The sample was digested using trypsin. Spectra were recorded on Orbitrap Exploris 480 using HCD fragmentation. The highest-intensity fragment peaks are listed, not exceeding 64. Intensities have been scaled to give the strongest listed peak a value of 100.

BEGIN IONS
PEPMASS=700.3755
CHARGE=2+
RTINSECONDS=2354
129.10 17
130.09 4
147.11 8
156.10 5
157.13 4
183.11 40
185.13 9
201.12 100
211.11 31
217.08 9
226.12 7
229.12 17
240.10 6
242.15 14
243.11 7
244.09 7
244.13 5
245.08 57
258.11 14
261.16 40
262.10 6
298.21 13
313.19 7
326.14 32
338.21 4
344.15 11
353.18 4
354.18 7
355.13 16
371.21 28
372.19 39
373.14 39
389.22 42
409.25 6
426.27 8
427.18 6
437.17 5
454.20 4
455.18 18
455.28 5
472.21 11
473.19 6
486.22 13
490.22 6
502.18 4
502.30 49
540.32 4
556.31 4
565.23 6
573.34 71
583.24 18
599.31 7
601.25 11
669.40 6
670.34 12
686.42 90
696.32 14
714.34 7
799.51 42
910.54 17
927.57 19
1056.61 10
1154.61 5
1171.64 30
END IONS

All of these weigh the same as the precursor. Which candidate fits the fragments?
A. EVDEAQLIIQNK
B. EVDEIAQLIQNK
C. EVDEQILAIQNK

Answer: C
b and y ions that find a matching peak: 10 for A, 10 for B and 15 for C.

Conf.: 99%
What each peak is: y1+ 147.11, y2+ 261.16, y3+ 389.22, y4+ 502.30, y5+ 573.34, y6+ 686.42, y7+ 799.51, y8+ 927.57, y9+ 1056.61, y10+ 1171.64, b2+ 229.12, b3+ 344.15, b4+ 473.19, b5+ 601.25, b6+ 714.34, y1-H2O+ 129.10, y1-NH3+ 130.09, y2-NH3+ 244.13, y3-H2O+ 371.21, y3-NH3+ 372.19, y5-NH3+ 556.31, y6-NH3+ 669.40, y8-NH3+ 910.54, y10-NH3+ 1154.61, b2-H2O+ 211.11, b3-H2O+ 326.14, b4-H2O+ 455.18, b5-H2O+ 583.24, b6-H2O+ 696.32, a2+ 201.12, int(LA-CO) 157.13, int(LA) 185.13, int(DE-CO) 217.08, int(EQ-H2O) 240.10, int(QI) 242.15, int(QN) 243.11, int(DE) 245.08, int(EQ) 258.11, int(ILA) 298.21, int(AIQ) 313.19, int(DEQ-H2O) 355.13, int(DEQ) 373.14, int(QILA) 426.27, int(VDEQ) 472.21, int(DEQI) 486.22